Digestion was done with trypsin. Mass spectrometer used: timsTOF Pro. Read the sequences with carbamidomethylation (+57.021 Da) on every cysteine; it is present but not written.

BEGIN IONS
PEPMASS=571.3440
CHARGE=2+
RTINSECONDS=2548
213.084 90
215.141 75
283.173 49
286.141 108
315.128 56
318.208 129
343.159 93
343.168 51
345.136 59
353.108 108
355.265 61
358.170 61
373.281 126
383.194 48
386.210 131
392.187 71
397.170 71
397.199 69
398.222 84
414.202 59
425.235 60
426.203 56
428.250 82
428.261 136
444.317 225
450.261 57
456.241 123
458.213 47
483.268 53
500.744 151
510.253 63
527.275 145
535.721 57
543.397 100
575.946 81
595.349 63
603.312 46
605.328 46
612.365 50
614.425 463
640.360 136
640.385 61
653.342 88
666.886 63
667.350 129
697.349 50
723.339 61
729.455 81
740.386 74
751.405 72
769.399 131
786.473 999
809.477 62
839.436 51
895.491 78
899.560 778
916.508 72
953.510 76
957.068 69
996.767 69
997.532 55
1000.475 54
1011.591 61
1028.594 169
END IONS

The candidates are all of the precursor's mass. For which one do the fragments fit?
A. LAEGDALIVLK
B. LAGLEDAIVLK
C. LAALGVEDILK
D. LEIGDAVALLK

D

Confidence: very strong, 99%
Peaks accounted for: 786.47 y8, 899.56 y9, 614.43 y6, 444.32 y4, 1028.59 y10, 769.40 b8, 373.28 y3, 286.14 int(IGD), 543.40 y5, 343.16 int(GDAV), 729.46 y7, 215.14 a2, 751.41 b8-H2O, 510.25 b5-H2O, 1011.59 y10-NH3